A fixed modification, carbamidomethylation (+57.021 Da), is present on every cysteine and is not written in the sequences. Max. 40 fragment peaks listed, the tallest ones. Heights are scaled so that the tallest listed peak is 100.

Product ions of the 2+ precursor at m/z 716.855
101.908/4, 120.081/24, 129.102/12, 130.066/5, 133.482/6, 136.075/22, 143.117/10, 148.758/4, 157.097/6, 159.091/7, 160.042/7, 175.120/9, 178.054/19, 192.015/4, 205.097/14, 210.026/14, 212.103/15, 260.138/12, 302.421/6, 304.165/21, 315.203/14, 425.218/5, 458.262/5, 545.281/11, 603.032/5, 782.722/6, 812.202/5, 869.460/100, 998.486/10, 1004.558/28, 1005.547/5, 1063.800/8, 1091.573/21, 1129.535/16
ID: FGVMEPNISPWR
Assignment confidence: confident, 99%
Other contenders: none
Intensity explained: 51%
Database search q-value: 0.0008
Residues the ladder does not order: F1-G2, M4-E5, P6-I8, S9-W11
Annotation: 175.120 y1, 545.281 y4, 869.460 y7, 1129.535 y9, 205.097 b2, 304.165 b3, 129.102 internal GV-CO, 157.097 internal GV, 212.103 internal PN, 120.081 immonium F, 159.091 immonium W

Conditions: Protein cleavage by trypsin. Acquired on Orbitrap Fusion. Fragment peaks have been charge-reduced to 1+ wherever their charge could be determined.